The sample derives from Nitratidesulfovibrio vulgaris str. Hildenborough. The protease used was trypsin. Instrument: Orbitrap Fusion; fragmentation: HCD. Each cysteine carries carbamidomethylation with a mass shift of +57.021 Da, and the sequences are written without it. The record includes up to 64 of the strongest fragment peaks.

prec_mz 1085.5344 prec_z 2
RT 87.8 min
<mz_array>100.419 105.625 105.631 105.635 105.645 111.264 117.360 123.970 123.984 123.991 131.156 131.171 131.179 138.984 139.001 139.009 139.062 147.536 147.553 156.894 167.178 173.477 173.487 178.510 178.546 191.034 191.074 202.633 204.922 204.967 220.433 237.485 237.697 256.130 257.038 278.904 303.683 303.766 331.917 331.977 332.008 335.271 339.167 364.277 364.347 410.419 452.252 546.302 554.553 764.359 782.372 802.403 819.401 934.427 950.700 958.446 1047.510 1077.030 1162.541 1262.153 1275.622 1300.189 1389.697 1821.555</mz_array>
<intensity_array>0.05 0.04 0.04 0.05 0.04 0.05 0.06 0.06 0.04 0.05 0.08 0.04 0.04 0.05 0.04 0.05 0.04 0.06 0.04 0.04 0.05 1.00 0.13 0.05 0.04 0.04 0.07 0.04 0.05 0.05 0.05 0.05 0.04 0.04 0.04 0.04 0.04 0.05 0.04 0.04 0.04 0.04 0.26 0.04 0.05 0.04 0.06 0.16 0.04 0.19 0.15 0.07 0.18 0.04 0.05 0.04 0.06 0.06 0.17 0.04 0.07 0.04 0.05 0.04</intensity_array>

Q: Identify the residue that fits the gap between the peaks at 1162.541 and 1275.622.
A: The gap equals 113.081 and corresponds to leucine or isoleucine (L/I), which has a residue mass of 113.084.

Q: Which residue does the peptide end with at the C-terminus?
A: R = arginine.

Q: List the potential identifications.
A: (-17.03)-QVQLDNTLLDLDGTDNKER (prob. 0.99)

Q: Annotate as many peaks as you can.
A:
b3+ 339.167
b4+ 452.252
y4+ 546.302
b7-H2O+ 764.359
b7+ 782.372
y14++ 802.403
y7+ 819.401
y8+ 934.427
y9+ 1047.510
prec-NH3++ 1077.030
y10+ 1162.541
y11+ 1275.622